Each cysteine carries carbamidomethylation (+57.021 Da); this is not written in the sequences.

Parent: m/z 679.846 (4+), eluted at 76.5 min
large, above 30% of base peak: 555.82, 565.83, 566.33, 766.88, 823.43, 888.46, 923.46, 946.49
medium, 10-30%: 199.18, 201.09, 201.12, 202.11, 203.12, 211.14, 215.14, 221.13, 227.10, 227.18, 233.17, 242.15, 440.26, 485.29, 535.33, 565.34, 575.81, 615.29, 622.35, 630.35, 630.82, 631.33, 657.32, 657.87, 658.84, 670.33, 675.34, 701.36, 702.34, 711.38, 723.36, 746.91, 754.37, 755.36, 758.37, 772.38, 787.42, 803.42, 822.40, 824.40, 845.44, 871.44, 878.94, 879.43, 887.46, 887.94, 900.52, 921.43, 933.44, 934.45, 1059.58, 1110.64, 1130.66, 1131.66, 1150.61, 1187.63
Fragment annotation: 675.34 (y5); 845.44 (y7 +AV); 946.49 (y8 +T); 1059.58 (y9 +L); 1187.63 (y10 +Q); 658.84 (y11^2 +E); 723.36 (y12^2 +E); 766.88 (y13^2 +S); 823.43 (y14^2 +L); 887.94 (y15^2 +E); 923.46 (y16^2 +A); 201.12 (b2 +LS); 772.38 (b8); 871.44 (b9 +V); 657.32 (y5-H2O); 758.37 (y13-NH3^2); 878.94 (y15-H2O^2); 879.43 (y15-NH3^2); 754.37 (b8-H2O); 755.36 (b8-NH3); 242.15 (internal AVA)
Top candidate: LSQGDVTAVAELSEEQLTAVRDQEK, 99%
PTMs: none
Formula: C113H190N32O45
Calculated monoisotopic mass: 2715.3563 Da
Explained intensity: 34%
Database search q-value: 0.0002
Protein's organism: Ectocarpus siliculosus
Observed mass: 2715.355 Da

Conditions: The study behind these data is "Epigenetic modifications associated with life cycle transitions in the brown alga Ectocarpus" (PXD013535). Origin (species): Ectocarpus siliculosus. Experimental condition: strain: Ec32; material: histones from isolated nuclei; extract: acid-extracted histones, SDS-PAGE gel band, protease digest. Digestion: trypsin. Which instrument and fragmentation? Q Exactive HF-X and HCD.